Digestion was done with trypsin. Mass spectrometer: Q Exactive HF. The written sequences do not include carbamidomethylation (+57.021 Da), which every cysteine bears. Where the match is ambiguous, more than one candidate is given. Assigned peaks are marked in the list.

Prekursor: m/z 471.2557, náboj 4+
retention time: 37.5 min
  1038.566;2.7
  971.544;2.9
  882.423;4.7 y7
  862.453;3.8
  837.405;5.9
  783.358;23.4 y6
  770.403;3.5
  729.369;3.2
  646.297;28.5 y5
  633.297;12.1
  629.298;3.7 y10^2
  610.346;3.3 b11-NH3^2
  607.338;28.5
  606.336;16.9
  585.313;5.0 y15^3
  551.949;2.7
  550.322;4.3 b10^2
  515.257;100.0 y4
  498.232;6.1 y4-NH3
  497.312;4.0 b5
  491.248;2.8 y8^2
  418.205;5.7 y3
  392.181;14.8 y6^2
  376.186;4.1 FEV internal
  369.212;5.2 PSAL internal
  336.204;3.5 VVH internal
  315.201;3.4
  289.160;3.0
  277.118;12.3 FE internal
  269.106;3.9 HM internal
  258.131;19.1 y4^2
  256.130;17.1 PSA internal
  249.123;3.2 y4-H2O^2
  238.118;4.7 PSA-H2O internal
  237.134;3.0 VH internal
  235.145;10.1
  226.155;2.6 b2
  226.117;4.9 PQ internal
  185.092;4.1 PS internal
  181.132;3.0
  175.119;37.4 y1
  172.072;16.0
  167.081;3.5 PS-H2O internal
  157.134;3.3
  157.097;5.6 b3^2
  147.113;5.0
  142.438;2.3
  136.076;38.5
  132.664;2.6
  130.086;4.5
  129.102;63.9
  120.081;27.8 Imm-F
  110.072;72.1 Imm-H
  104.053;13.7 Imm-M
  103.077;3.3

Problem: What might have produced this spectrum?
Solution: KPSALKFEVVHMPQDR
How sure: very high, 99%
Close rivals: n/a